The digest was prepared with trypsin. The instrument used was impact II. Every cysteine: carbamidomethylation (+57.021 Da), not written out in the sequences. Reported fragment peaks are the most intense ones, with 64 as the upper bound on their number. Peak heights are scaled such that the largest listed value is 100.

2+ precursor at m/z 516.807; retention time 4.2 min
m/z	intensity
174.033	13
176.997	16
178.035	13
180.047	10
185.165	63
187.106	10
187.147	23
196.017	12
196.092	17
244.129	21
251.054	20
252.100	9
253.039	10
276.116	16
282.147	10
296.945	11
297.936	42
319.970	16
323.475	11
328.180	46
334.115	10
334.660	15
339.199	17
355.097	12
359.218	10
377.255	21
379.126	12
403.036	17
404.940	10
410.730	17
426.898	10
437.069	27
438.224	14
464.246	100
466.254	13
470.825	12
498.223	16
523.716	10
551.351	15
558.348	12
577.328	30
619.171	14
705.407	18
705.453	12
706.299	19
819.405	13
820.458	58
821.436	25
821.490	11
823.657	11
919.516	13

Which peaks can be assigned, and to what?
185.165 (a2), 410.730 (y7^2), 464.246 (y4), 551.351 (b5-H2O), 577.328 (y5), 820.458 (y7), 919.516 (y8)

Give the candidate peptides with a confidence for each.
{"LVDKLSTTR": "good"}

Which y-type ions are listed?
y4, y5, y7 and y8.